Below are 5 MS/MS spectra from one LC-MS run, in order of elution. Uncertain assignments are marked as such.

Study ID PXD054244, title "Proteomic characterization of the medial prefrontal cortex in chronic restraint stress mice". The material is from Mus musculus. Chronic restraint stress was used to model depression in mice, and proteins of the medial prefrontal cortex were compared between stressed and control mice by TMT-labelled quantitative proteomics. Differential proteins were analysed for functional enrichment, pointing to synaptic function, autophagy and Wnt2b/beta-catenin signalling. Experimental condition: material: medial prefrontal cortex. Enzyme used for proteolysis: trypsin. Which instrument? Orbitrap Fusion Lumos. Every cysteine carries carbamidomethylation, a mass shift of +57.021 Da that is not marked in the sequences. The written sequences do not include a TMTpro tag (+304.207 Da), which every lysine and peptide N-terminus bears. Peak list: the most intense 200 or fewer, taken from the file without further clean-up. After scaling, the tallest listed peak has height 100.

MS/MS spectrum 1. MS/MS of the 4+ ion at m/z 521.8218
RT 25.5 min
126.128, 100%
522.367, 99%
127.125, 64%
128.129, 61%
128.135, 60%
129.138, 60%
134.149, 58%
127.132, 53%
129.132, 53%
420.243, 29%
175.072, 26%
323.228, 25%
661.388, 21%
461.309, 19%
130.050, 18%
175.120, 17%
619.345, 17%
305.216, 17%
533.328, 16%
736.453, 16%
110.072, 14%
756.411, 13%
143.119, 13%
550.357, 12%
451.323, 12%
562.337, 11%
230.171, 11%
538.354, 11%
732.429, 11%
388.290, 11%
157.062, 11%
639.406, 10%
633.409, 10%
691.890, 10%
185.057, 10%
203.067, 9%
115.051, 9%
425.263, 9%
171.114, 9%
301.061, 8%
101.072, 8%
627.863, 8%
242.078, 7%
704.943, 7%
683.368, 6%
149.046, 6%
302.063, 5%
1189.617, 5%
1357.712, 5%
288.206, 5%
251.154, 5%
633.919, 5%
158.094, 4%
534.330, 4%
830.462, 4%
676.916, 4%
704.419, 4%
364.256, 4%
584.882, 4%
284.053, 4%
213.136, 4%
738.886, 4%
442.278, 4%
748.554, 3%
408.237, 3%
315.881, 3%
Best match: DLQASPKPTSK
Match confidence: very strong
PTMs: only the fixed ones
Matched intensity: 58%
Cleavages seen: 10 of 10
From protein: Signal-induced proliferation-associated 1-like protein 1 (Sipa1l1, Q8C0T5)
Taxon: Mus musculus
Residues the ladder does not order: none
Fragment assignments: [(126.128, "reporter"), (127.125, "reporter"), (128.129, "reporter"), (128.135, "reporter"), (129.138, "reporter"), (134.149, "reporter"), (127.132, "reporter"), (129.132, "reporter"), (420.243, "b1"), (661.388, "b3"), (305.216, "whole tag"), (533.328, "b2"), (736.453, "y4"), (451.323, "y1"), (538.354, "y2"), (732.429, "b4"), (639.406, "y3"), (633.409, "y6 2+"), (101.072, "Imm-Q"), (534.330, "b2 isotope"), (584.882, "y5 2+")]

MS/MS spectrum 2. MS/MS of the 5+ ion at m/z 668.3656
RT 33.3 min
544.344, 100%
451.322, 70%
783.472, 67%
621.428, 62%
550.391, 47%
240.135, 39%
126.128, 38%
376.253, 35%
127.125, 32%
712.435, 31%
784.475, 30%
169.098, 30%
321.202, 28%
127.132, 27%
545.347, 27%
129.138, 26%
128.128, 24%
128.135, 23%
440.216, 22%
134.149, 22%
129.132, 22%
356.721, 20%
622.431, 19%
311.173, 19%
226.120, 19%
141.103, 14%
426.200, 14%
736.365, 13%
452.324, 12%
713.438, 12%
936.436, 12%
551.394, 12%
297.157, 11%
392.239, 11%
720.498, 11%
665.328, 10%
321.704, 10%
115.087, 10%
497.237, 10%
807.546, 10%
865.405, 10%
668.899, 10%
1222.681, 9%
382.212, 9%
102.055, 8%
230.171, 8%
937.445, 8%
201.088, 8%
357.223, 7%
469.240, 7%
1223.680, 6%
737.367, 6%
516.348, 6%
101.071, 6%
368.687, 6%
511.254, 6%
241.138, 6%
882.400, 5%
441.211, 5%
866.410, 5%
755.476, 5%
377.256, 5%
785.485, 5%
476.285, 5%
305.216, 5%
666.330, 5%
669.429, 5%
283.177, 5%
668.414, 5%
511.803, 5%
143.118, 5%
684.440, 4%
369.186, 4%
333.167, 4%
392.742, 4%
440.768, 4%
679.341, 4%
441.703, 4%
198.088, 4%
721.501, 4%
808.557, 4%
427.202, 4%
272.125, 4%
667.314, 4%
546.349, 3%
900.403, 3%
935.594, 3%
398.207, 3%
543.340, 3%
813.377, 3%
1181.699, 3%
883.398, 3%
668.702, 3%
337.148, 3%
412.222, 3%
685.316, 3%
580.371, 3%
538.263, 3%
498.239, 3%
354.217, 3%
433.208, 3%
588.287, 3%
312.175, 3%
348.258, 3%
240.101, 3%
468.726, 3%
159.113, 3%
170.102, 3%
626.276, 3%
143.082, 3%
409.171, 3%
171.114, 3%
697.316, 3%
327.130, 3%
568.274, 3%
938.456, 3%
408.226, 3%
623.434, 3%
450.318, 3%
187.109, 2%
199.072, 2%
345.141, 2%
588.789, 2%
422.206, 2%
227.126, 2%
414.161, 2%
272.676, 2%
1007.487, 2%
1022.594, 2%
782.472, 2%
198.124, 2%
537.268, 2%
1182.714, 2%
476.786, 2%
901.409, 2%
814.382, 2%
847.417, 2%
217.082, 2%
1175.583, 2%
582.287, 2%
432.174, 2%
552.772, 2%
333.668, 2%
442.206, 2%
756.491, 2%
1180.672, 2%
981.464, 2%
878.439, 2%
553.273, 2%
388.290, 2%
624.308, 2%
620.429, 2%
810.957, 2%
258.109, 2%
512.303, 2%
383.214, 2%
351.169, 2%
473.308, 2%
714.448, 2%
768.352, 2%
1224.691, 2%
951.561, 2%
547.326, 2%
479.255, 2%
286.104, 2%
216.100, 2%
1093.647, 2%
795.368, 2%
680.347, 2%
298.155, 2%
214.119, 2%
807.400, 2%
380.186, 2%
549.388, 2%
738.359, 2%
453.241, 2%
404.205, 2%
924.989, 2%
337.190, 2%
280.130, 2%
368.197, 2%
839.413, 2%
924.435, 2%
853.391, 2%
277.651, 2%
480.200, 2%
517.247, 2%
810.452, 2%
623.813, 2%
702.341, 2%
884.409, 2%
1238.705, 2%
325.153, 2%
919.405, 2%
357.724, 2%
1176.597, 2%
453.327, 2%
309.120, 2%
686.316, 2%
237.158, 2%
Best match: APAPAAPAAAEPQAEAPAAAASSEQSVAVK
Match confidence: strong
PTMs: only the fixed ones
Matched intensity: 72%
Cleavages seen: 16 of 29
From protein: Brain acid soluble protein 1 (Basp1, Q91XV3)
Taxon: Mus musculus
Residues the ladder does not order: P4-A5, P7-A8, P12-A16, P17-A21, S22-E24, Q25-S26
Fragment assignments: [(544.344, "b3"), (451.322, "y1"), (783.472, "b6"), (621.428, "y3"), (550.391, "y2"), (240.135, "internal APA"), (126.128, "reporter"), (376.253, "b1"), (127.125, "reporter"), (712.435, "b5"), (784.475, "b6 isotope"), (169.098, "internal PA"), (127.132, "reporter"), (545.347, "b3 isotope"), (129.138, "reporter"), (128.128, "reporter"), (128.135, "reporter"), (440.216, "internal PAAAE"), (134.149, "reporter"), (129.132, "reporter"), (622.431, "y3 isotope"), (311.173, "internal APAA"), (226.120, "internal PQ"), (141.103, "internal PA-CO"), (426.200, "internal AEPQ"), (452.324, "y1 isotope"), (713.438, "b5 isotope"), (551.394, "y2 isotope"), (297.157, "internal PQA"), (720.498, "y4"), (115.087, "internal AA-CO"), (497.237, "internal PQAEA"), (1222.681, "b11"), (382.212, "internal PAAAA"), (102.055, "Imm-E"), (201.088, "internal AE"), (469.240, "internal PAAAAS"), (1223.680, "b11 isotope"), (516.348, "a3"), (101.071, "Imm-Q"), (241.138, "internal APA isotope"), (755.476, "a6"), (377.256, "b1 isotope"), (785.485, "b6 2nd isotope"), (305.216, "whole tag"), (143.118, "internal VA-CO"), (684.440, "a5"), (198.088, "internal QS-H2O"), (721.501, "y4 isotope"), (427.202, "internal AEPQ isotope"), (272.125, "internal AAE"), (546.349, "b3 2nd isotope"), (935.594, "y6"), (498.239, "internal PQAEA isotope"), (312.175, "internal APAA isotope"), (348.258, "a1"), (240.101, "internal EQ-H2O"), (159.113, "internal SV-CO"), (170.102, "internal PA isotope"), (143.082, "internal AA"), (171.114, "internal VA"), (327.130, "internal SEQ-H2O"), (408.226, "internal PAPAA"), (623.434, "y3 2nd isotope"), (187.109, "internal SV"), (199.072, "internal SE-H2O"), (345.141, "internal SEQ"), (227.126, "internal PQ isotope"), (1022.594, "b9"), (198.124, "internal PQ-CO"), (537.268, "internal PAAAEP"), (217.082, "internal SE"), (432.174, "internal SSEQ"), (810.957, "y14 2+ isotope"), (258.109, "internal EQ"), (383.214, "internal PAAAA isotope"), (473.308, "b2"), (1224.691, "b11 2nd isotope"), (951.561, "b8"), (216.100, "internal QS"), (1093.647, "b10"), (214.119, "internal AAA"), (337.190, "internal PAPA"), (810.452, "y14 2+"), (1238.705, "y9"), (453.327, "y1 2nd isotope")]

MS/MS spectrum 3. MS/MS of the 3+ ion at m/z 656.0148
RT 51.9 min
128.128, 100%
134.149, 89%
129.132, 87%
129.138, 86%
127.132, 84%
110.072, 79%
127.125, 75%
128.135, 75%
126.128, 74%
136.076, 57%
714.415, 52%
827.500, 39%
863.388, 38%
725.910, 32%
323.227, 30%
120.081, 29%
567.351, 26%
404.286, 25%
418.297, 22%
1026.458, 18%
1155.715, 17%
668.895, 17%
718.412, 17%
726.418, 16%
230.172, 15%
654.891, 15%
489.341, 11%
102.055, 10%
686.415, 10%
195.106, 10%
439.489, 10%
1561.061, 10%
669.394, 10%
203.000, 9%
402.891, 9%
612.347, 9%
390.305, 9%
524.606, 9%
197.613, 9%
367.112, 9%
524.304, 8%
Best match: VYFLIYGGSTEEQR
Match confidence: strong
PTMs: only the fixed ones
Matched intensity: 72%
Cleavages seen: 6 of 13
From protein: DNA repair endonuclease XPF (Ercc4, Q9QZD4)
Taxon: Mus musculus
Residues the ladder does not order: G7-R14
Fragment assignments: [(128.128, "reporter"), (134.149, "reporter"), (129.132, "reporter"), (129.138, "reporter"), (127.132, "reporter"), (127.125, "reporter"), (128.135, "reporter"), (126.128, "reporter"), (136.076, "Imm-Y"), (714.415, "b3"), (827.500, "b4"), (863.388, "y8"), (120.081, "Imm-F"), (567.351, "b2"), (404.286, "b1"), (1026.458, "y9"), (102.055, "Imm-E"), (686.415, "a3")]

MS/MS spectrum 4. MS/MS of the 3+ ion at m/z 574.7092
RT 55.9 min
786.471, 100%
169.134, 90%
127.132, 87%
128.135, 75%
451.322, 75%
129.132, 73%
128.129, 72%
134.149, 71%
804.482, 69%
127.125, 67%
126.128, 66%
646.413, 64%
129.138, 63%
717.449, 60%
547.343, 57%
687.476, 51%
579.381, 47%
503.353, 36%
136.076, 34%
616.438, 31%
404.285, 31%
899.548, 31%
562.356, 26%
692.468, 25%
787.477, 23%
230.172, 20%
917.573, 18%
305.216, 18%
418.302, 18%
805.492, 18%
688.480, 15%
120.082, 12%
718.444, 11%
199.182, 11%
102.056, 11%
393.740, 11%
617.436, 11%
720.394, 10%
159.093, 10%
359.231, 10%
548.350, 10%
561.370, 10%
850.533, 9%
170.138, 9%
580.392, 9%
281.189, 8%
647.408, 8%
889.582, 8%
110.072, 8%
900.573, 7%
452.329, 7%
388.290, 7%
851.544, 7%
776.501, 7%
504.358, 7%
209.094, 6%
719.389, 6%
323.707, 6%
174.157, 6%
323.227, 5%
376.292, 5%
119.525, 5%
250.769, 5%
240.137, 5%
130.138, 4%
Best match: LEVASLLLQK
Match confidence: very strong
PTMs: only the fixed ones
Matched intensity: 69%
Cleavages seen: 9 of 9
From protein: Ankyrin-3 (Ank3, G5E8K5)
Taxon: Mus musculus
Residues the ladder does not order: none
Fragment assignments: [(786.471, "b5-H2O"), (127.132, "reporter"), (128.135, "reporter"), (451.322, "y1"), (129.132, "reporter"), (128.129, "reporter"), (134.149, "reporter"), (804.482, "b5"), (127.125, "reporter"), (126.128, "reporter"), (646.413, "b3"), (129.138, "reporter"), (717.449, "b4"), (547.343, "b2"), (579.381, "y2"), (562.356, "y2-NH3"), (692.468, "y3"), (787.477, "b5-H2O isotope"), (917.573, "b6"), (305.216, "whole tag"), (418.302, "b1"), (805.492, "b5 isotope"), (102.056, "Imm-E"), (548.350, "b2 isotope"), (561.370, "y2-H2O"), (452.329, "y1 isotope"), (130.138, "reporter")]

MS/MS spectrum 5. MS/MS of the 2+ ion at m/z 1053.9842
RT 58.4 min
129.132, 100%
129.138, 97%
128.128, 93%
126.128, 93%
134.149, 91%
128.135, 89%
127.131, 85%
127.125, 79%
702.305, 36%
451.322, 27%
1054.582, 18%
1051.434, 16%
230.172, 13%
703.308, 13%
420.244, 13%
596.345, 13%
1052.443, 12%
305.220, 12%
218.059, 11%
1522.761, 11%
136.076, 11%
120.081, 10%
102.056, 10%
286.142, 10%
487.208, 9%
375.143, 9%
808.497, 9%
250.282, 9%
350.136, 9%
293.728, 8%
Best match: DGFFGLDYADYFGCR
Match confidence: weak
Fragment assignments: [(129.132, "reporter"), (129.138, "reporter"), (128.128, "reporter"), (126.128, "reporter"), (134.149, "reporter"), (128.135, "reporter"), (127.131, "reporter"), (127.125, "reporter"), (702.305, "y5"), (1051.434, "y8"), (703.308, "y5 isotope"), (420.244, "b1"), (596.345, "a3"), (1052.443, "y8 isotope"), (218.059, "internal GC"), (136.076, "Imm-Y"), (120.081, "Imm-F"), (286.142, "internal GLD"), (375.143, "y3-NH3"), (350.136, "internal DYA")]